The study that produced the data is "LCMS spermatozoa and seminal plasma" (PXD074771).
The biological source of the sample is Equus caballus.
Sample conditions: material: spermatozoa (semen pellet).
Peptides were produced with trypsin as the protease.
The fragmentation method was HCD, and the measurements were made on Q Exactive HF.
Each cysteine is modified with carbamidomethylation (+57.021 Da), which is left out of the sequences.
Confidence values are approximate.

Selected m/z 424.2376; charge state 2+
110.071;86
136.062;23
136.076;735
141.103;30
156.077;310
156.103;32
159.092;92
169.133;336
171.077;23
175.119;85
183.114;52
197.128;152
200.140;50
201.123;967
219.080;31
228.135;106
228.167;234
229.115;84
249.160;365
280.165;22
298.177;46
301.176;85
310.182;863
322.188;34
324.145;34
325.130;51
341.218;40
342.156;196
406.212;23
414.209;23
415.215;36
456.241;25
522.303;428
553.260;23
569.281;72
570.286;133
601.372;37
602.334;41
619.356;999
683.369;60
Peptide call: DLPVTFR - 0.80
Measured neutral mass: 846.461 Da
Ion assignments:
* 169.133 = PV-CO internal
* 175.119 = y1
* 197.128 = PV internal
* 201.123 = a2
* 229.115 = b2
* 298.177 = a3
* 301.176 = y5-H2O 2+
* 310.182 = y5 2+
* 322.188 = y2
* 406.212 = y3-NH3
* 522.303 = y4
* 602.334 = y5-NH3
* 619.356 = y5